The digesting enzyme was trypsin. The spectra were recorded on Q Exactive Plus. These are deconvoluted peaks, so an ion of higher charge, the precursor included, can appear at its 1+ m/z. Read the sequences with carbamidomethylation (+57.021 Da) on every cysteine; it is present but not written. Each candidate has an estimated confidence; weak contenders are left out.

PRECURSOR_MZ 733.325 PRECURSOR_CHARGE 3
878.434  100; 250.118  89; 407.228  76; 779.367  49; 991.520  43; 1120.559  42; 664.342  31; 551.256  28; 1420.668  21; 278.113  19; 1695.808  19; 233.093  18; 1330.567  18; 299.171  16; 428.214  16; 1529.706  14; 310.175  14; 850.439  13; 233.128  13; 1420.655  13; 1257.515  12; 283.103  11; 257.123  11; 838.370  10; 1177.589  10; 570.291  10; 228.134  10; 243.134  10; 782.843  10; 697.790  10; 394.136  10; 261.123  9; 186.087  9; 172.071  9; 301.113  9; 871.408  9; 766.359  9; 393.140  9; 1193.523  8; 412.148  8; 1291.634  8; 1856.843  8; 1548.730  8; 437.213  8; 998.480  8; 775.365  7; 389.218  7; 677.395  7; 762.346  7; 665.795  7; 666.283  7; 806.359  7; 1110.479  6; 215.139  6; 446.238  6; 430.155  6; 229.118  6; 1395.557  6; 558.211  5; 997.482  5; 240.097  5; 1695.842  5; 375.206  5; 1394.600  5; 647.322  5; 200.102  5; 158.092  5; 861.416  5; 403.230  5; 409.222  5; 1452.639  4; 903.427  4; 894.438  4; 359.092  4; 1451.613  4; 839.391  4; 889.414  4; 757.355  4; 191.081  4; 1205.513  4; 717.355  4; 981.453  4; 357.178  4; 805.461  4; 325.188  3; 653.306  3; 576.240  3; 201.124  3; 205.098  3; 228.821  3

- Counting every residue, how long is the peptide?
  Residues: 17.

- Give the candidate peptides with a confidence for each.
  NYDIQAVHM[Oxidation]DDYFYPYK
Confidence in the match: 99%
Alternatives: none

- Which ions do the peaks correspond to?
    250.118 a2
  278.113 b2
  299.171 internal QAV
  310.175 y2
  357.178 internal DIQ
  389.218 y3-H2O
  393.140 b3
  407.228 y3
  428.214 internal DIQA
  570.291 y4
  665.795 y10-CH4SO++
  697.790 y10++
  717.355 y5
  782.843 y12++
  838.370 y13-NH3++
  1110.479 y8
  1193.523 y9-CH4SO
  1257.515 y9
  1330.567 y10-CH4SO
  1856.843 y15-CH4SO

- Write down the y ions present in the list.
  y2, y3, y4, y5, y8, y9, y10 and y12.